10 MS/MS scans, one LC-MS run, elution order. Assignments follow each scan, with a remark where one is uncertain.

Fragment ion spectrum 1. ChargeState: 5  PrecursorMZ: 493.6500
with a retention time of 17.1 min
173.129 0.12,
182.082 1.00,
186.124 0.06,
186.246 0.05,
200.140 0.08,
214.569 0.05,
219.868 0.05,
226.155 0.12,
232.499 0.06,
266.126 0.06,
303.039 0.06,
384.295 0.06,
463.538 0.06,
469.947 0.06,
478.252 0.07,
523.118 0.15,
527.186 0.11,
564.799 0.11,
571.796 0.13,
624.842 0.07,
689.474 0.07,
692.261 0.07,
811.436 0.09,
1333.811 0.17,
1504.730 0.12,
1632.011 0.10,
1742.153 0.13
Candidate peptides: no reliable match

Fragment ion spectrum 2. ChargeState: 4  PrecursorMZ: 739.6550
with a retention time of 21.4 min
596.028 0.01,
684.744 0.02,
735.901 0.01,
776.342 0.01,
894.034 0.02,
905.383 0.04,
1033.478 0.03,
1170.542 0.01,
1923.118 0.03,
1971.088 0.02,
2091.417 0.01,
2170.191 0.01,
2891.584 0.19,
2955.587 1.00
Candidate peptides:
- KARRKLIYEKAKHYHKEYRQM[Oxidation]Y: low
Fragment annotation:
596.028 b_14+++
776.342 y_5
905.383 y_6
1033.478 y_7
1170.542 y_8
1923.118 b_15
2955.587 p

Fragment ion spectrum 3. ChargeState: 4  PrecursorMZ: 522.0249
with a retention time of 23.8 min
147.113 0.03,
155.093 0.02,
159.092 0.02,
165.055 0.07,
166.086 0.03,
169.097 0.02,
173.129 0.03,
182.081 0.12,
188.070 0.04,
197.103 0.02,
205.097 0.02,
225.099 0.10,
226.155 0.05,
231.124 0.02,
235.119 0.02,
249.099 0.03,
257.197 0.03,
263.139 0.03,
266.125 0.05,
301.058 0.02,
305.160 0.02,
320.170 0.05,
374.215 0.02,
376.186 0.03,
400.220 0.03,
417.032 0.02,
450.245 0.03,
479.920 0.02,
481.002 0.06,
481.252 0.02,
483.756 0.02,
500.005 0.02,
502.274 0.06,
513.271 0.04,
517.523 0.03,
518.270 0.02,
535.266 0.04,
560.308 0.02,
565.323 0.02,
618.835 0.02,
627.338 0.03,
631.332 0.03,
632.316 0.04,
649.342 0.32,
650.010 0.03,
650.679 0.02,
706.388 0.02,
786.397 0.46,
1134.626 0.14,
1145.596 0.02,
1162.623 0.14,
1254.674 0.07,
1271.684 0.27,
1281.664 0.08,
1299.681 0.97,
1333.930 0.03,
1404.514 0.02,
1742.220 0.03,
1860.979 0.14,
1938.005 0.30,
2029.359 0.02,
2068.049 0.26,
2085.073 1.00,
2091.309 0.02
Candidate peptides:
- HSPARRFGGPVHHQAQRF: high
Modified residues: none
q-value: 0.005
Fragment annotation:
166.086 y_1
169.097 internal PA
197.103 a_2
205.097 internal FG
225.099 b_2
266.125 internal HQ
305.160 y_2-NH3
450.245 y_3
483.756 b_9++
517.523 p-H2O++++
632.316 y_5-NH3
649.342 y_5
650.010 y_17+++
786.397 y_6
1134.626 a_11
1145.596 b_11-NH3
1162.623 b_11
1271.684 a_12
1281.664 b_12-H2O
1299.681 b_12
1860.979 y_16
2085.073 p

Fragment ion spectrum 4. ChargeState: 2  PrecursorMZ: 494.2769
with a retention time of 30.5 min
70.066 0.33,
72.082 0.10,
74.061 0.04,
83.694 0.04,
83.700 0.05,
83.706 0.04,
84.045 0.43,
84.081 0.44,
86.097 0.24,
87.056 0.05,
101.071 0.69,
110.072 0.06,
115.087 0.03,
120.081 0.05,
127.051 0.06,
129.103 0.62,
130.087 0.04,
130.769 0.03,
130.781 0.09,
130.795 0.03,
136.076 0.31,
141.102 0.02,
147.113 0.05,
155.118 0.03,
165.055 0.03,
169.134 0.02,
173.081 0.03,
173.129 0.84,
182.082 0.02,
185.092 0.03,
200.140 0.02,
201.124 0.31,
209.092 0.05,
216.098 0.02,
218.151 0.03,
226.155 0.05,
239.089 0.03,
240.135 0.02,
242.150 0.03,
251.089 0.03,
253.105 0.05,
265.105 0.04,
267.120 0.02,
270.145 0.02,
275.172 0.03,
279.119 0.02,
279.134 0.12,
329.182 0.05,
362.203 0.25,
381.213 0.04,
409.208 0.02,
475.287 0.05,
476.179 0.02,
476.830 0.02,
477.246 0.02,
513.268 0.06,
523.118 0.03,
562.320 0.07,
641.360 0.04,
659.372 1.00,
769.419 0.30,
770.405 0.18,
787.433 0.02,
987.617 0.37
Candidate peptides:
- SLQPSISQK: very high
Modified residues: none
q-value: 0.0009
Fragment annotation:
70.066 imm. P
84.045 imm. Q-NH3
84.081 imm. K-NH3
86.097 imm. L/I
101.071 imm. Q
129.103 y_1-H2O
130.087 y_1-NH3
147.113 y_1
173.129 a_2
185.092 internal PS
201.124 b_2
216.098 internal SQ
242.150 internal LQ
275.172 y_2
329.182 b_3
362.203 y_3
409.208 b_4-NH3
475.287 y_4
513.268 b_5
562.320 y_5
641.360 y_6-H2O
659.372 y_6
769.419 y_7-H2O
770.405 y_7-NH3
787.433 y_7

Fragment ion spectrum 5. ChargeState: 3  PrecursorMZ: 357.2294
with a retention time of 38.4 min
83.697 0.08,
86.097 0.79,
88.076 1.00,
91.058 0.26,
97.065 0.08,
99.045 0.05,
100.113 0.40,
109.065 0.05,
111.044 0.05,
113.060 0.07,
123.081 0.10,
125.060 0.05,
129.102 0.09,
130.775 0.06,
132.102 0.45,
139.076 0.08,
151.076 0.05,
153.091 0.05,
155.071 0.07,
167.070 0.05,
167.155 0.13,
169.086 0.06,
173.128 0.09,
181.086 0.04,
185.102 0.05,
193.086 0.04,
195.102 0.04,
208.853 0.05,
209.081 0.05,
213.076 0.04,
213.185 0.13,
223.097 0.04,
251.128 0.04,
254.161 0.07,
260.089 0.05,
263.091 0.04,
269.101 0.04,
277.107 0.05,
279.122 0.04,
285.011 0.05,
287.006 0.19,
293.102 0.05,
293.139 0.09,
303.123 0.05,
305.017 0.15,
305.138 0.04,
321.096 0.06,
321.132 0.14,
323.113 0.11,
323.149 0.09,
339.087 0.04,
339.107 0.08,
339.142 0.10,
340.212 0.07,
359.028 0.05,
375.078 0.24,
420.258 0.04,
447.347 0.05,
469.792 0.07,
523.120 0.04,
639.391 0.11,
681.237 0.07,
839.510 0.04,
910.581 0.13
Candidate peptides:
- RPKEKSLVL: moderate
Fragment annotation:
86.097 imm. L/I
132.102 y_1
254.161 b_2
420.258 b_7++
469.792 b_8++
639.391 b_5
839.510 b_7

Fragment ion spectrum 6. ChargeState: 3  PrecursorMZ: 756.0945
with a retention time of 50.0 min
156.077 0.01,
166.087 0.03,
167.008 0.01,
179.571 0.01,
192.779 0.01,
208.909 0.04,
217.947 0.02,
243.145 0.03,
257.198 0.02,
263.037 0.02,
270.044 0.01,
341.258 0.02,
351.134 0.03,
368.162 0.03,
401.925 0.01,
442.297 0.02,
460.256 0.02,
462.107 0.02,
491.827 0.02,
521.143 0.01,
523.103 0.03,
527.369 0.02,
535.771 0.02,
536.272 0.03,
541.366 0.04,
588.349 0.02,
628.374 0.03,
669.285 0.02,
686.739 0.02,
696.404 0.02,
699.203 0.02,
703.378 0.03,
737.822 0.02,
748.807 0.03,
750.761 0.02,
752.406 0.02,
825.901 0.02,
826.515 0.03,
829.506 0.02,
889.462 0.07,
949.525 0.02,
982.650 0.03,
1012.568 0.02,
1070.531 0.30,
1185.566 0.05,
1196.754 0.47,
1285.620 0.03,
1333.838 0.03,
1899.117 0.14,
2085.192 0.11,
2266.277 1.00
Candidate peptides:
- GGKKGAKKKVVDPFSKKDWY: high
Modified residues: none
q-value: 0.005
Fragment annotation:
243.145 b_3
257.198 internal KK
368.162 y_2
442.297 b_9++
460.256 internal PFSK
491.827 b_10++
535.771 y_8++
541.366 b_11++
588.349 internal PFSKK
703.378 internal PFSKKD
982.650 b_10
1012.568 y_17++
1070.531 y_8
1185.566 y_9
1196.754 b_12
1899.117 b_18
2085.192 b_19
2266.277 p

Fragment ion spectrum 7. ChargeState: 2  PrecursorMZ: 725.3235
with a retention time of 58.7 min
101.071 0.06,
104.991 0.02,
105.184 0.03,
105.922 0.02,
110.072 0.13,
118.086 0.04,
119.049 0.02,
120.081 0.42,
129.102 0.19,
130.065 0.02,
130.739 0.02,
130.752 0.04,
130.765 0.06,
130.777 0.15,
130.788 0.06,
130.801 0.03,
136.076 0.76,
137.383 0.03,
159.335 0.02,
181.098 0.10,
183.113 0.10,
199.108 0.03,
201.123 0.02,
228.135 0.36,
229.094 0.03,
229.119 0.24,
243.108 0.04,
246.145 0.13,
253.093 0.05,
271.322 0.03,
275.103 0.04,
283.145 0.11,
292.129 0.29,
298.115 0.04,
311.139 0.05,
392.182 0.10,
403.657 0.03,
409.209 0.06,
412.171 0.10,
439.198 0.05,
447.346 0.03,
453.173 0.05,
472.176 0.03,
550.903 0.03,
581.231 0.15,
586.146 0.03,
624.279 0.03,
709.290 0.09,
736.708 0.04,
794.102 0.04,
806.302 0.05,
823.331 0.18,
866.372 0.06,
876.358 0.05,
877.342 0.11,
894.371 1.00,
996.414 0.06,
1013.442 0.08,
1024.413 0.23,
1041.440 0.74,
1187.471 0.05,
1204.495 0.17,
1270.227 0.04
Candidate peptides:
- HDEAQQNAFYQV: very high
Modified residues: none
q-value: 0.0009
Fragment annotation:
101.071 imm. Q
110.072 imm. H
118.086 y_1
120.081 imm. F
136.076 imm. Y
228.135 y_2-H2O
229.119 y_2-NH3
243.108 internal QN
246.145 y_2
253.093 b_2
283.145 internal FY-CO
292.129 internal YQ
311.139 internal FY
392.182 y_3-NH3
403.657 b_7-NH3++
409.209 y_3
412.171 b_7++
439.198 internal FYQ
453.173 b_4
581.231 b_5
709.290 b_6
806.302 b_7-NH3
823.331 b_7
866.372 a_8
876.358 b_8-H2O
877.342 b_8-NH3
894.371 b_8
1013.442 a_9
1024.413 b_9-NH3
1041.440 b_9
1187.471 b_10-NH3
1204.495 b_10

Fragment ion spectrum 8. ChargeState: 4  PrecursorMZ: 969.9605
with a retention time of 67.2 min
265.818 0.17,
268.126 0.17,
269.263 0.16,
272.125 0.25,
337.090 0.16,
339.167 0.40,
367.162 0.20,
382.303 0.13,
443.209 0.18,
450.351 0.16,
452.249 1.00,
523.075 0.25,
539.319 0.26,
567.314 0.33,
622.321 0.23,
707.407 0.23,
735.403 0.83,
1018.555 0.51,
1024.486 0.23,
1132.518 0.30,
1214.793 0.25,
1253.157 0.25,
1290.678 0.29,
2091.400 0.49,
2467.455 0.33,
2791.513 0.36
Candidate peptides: unidentified

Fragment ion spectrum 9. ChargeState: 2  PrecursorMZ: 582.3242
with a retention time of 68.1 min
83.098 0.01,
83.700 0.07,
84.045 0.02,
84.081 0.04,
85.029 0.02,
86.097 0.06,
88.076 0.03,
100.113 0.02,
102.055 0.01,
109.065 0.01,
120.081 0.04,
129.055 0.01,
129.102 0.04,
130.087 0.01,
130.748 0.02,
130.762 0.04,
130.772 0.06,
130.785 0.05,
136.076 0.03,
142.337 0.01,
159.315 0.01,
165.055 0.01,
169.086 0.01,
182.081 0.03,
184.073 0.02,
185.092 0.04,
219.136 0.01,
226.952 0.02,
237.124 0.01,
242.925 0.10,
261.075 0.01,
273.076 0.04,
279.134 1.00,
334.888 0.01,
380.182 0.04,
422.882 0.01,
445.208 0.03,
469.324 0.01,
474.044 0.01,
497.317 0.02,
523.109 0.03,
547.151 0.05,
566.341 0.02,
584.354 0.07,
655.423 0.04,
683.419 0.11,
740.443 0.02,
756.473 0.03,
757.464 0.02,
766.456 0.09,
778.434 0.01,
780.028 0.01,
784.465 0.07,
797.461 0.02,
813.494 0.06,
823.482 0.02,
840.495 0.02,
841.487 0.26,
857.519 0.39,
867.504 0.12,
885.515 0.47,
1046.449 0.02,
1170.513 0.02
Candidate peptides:
- RLNLSVTTPY: very high
Modified residues: none
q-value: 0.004
Fragment annotation:
86.097 imm. L/I
136.076 imm. Y
182.081 y_1
279.134 y_2
380.182 y_3
469.324 a_4
497.317 b_4
566.341 b_5-H2O
584.354 b_5
655.423 a_6
683.419 b_6
756.473 a_7
766.456 b_7-H2O
784.465 b_7
857.519 a_8
867.504 b_8-H2O
885.515 b_8

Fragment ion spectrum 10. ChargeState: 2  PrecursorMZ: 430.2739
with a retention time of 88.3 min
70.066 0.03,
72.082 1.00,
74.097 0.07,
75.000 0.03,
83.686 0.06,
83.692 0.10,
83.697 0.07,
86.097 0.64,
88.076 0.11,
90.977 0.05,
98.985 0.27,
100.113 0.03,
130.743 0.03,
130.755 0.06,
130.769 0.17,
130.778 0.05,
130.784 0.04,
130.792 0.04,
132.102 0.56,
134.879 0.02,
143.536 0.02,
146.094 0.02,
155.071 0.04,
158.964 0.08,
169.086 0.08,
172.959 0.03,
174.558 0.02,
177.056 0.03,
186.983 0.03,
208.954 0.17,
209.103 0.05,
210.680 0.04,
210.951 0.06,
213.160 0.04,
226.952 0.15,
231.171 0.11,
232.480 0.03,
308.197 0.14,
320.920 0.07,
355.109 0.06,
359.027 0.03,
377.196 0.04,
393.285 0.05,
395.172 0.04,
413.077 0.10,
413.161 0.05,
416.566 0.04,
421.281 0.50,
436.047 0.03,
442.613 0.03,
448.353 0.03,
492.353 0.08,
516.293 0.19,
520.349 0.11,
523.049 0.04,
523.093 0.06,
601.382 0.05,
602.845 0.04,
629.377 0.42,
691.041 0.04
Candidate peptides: none found

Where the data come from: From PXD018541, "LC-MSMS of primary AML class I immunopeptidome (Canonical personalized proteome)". The sample under study is from Homo sapiens. The sample: material: leukemic blasts; clinical group: acute myeloid leukemia; extract: MHC class I peptides. No protease step here; the peptides were measured undigested. Analysis was carried out on Q Exactive HF.